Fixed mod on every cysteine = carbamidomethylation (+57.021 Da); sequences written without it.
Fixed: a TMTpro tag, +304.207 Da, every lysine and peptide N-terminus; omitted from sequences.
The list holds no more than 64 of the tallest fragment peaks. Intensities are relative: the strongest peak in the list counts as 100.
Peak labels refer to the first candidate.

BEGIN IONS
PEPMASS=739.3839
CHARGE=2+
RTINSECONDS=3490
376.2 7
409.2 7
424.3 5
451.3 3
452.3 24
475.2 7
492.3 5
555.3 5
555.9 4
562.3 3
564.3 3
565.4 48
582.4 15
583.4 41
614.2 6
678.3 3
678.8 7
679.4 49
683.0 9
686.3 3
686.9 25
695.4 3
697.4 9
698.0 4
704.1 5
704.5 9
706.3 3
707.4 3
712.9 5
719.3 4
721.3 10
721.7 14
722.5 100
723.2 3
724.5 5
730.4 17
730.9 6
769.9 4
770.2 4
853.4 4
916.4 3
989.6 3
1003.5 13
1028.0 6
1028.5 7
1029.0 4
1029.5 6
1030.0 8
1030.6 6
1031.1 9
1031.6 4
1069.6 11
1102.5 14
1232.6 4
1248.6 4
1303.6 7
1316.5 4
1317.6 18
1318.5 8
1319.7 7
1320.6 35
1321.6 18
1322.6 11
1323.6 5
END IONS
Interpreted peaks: y3 409.2; y8 916.4; y9 1003.5; y10 1102.5; b1 376.2; b2 475.2; b3 562.3; b5 706.3; b6 853.4; b8 1069.6; b9 1232.6; b10 1303.6; p-H2O^2+ 730.4
Peptide matches:
- AVSGSFSEYAR | 0.90
Formula: C59[13C]7H101N15[15N]2O21; Bonds covered: 8 of 10; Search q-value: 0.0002; Observed mass: 1476.753 Da; Residues whose order the peaks leave open: G4-S5, S7-E8

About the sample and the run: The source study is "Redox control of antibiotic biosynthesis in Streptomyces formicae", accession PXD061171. The sample is from Streptomyces formicae. Sample conditions: material: whole-cell biomass; medium: SFM agar; time: 5 days growth. Enzyme used for proteolysis: trypsin. Peptides were fragmented with CID and the spectra were recorded on Orbitrap Eclipse. The fragment scans are low resolution (about ±0.5 m/z).